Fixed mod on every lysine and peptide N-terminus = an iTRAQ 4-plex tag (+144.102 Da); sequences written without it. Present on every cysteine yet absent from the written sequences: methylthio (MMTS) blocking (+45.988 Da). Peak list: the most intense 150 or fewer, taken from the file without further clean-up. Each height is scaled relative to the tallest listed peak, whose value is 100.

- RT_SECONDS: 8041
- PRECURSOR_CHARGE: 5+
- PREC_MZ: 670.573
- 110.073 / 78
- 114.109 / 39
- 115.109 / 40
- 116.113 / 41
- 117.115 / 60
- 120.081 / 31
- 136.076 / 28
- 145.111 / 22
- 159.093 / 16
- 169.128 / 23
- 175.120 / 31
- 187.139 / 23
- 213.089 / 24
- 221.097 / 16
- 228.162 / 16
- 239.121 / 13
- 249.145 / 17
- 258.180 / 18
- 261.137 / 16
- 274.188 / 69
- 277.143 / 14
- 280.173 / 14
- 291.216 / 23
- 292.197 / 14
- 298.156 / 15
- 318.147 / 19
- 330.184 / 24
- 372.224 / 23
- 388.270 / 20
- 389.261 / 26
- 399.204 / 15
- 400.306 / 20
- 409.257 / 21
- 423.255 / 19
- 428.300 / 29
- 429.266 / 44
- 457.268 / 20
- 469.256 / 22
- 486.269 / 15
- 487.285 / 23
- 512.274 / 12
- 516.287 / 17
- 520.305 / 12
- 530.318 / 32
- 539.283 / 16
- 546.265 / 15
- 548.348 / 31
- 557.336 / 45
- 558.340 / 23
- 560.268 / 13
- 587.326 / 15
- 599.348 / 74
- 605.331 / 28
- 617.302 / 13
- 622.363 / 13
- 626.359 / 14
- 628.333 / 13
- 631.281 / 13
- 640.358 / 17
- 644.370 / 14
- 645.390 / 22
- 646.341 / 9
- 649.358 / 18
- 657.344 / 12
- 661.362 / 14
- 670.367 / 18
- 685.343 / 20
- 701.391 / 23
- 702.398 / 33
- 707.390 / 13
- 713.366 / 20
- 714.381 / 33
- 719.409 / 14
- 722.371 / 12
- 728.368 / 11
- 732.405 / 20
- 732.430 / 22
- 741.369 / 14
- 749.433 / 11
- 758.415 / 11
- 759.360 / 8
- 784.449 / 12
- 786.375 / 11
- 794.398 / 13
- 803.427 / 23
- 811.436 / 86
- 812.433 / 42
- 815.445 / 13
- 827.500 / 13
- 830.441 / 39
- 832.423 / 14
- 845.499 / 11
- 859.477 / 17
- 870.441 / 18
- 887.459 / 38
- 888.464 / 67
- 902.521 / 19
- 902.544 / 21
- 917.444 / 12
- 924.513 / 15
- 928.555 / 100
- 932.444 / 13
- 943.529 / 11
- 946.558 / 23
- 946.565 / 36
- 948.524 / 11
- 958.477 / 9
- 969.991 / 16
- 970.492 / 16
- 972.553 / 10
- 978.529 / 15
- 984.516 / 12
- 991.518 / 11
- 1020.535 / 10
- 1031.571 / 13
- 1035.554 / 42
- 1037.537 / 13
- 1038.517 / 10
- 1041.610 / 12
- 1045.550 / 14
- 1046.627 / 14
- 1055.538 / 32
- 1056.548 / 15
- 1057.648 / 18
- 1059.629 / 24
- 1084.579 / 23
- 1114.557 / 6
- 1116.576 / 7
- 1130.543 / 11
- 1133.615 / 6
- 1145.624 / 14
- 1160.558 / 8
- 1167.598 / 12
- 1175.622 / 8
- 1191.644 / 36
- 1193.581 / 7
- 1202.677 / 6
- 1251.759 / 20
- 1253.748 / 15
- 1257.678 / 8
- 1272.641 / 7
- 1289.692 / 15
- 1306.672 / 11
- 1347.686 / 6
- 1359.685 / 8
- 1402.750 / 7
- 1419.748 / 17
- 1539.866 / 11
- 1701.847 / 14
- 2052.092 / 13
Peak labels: H immonium (110.073) | tag reporter (114.109) | tag reporter (115.109) | tag reporter (116.113) | tag reporter (117.115) | Y immonium (136.076) | y1 (175.120) | y3-NH3 (372.224) | b5^2+ (423.255) | b7^2+ (530.318) | b2 (548.348) | y5-H2O (587.326) | y5 (605.331) | b3 (645.390) | y6-NH3 (701.391) | b4 (732.430) | b5-H2O (827.500) | b5 (845.499) | y15^2+ (888.464) | b6-H2O (928.555) | b6 (946.565) | y16^2+ (969.991) | y16^2+ iso1 (970.492) | y8 (978.529) | y9 (1035.554) | b7 (1059.629) | y10 (1191.644) | y11 (1306.672) | y12-NH3 (1402.750) | y12 (1419.748) | y17 (2052.092)
ID: KMPSLTLHTLYLNELDRGPYISETLR
Reliability: confident
Theoretical neutral mass: 3347.8155 Da
Intensity explained: 31%
Backbone bonds with an ion: 16 of 25
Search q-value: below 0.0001
Source protein: DNA-directed RNA polymerase subunit beta (rpoB, B5ELX2)
Protein positions: 336-361
Taxon: Acidithiobacillus ferrooxidans
Precursor neutral mass: 3347.829 Da
Residues the ladder does not order: K1-M2, H8-T9, L12-E14, P19-I21, S22-L25

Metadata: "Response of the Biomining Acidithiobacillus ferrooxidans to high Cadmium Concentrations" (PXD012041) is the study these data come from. The material is from Acidithiobacillus ferrooxidans ATCC 53993. For digestion, trypsin was used. MS/MS acquired on TripleTOF 5600.